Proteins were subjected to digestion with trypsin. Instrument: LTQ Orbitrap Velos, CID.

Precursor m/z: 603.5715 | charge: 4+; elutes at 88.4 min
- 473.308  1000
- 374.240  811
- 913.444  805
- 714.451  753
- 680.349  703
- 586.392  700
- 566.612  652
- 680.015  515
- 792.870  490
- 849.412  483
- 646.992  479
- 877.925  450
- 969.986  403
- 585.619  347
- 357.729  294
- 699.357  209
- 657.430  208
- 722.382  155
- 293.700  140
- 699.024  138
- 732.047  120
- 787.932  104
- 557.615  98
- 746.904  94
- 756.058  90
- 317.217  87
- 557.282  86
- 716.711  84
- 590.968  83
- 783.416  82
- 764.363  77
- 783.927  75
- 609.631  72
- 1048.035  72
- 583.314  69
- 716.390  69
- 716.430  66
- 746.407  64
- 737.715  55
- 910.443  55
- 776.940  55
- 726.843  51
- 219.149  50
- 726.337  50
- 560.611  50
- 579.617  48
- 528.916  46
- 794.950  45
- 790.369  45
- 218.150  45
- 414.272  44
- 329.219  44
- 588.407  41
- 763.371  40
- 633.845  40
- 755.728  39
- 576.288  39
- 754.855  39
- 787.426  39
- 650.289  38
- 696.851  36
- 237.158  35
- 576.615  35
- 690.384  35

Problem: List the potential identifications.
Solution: FVSYDREKLEEMGLGALVGVAK (prob. 99%)

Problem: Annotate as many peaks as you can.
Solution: {"218.150": "y2", "317.217": "y3", "374.240": "y4", "473.308": "y5", "237.158": "y5 2+", "586.392": "y6", "293.700": "y6 2+", "657.430": "y7", "329.219": "y7 2+", "714.451": "y8", "357.729": "y8 2+", "414.272": "y9 2+", "722.382": "y20 3+", "764.363": "b12 2+", "792.870": "b13 2+", "528.916": "b13 3+", "849.412": "b14 2+", "566.612": "b14 3+", "877.925": "b15 2+", "585.619": "b15 3+", "913.444": "b16 2+", "969.986": "b17 2+", "646.992": "b17 3+", "680.015": "b18 3+", "1048.035": "b19 2+", "699.024": "b19 3+", "732.047": "b20 3+", "755.728": "b21 3+", "219.149": "a2", "680.349": "b18 3+ iso1", "699.357": "b19 3+ iso1", "756.058": "b21 3+ iso1"}